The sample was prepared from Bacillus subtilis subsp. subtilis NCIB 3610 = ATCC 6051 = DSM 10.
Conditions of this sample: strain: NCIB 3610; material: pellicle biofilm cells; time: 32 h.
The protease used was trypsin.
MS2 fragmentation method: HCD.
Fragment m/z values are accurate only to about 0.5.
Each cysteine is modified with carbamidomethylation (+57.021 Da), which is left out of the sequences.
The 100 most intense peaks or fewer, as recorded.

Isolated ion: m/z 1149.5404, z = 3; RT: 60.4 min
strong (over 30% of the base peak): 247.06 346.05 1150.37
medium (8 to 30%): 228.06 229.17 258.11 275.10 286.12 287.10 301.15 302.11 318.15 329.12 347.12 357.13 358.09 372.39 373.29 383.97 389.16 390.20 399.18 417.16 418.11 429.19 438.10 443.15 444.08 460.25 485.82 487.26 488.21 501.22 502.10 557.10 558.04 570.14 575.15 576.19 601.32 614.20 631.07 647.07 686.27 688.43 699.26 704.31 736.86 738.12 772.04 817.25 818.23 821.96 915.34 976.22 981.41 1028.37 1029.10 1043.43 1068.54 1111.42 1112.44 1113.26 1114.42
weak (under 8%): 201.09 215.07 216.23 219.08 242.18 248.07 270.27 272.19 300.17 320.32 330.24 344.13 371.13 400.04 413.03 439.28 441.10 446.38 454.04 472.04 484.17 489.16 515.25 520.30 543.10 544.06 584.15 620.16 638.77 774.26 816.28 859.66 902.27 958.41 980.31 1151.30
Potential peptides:
  MDVAASQAFTAEAVNIGEGISSADMYIEHYQK (0.90)
Mods: none | Elemental formula: C149H228N38O52S2 | Calculated mass: 3445.5806 Da | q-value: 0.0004 | Neutral mass: 3445.599 Da | Order not fixed by the main ion series: M1-D2, S6-A8, F9-E12, A13-D24, E28-H29, Q31-K32
Fragment ions:
275.10  y2
438.10  y3
704.31  y5
817.25  y6
980.31  y7
1111.42  y8
1113.26  y20(2+)
247.06  b2
346.05  b3
417.16  b4
488.21  b5
774.26  b8
219.08  a2
318.15  a3
557.10  b6-18 or y4-18
575.15  y4 or b6
686.27  y5-18 or b7-17
418.11  b4 13C
489.16  b5 13C
818.23  y6 13C
1112.44  y8 13C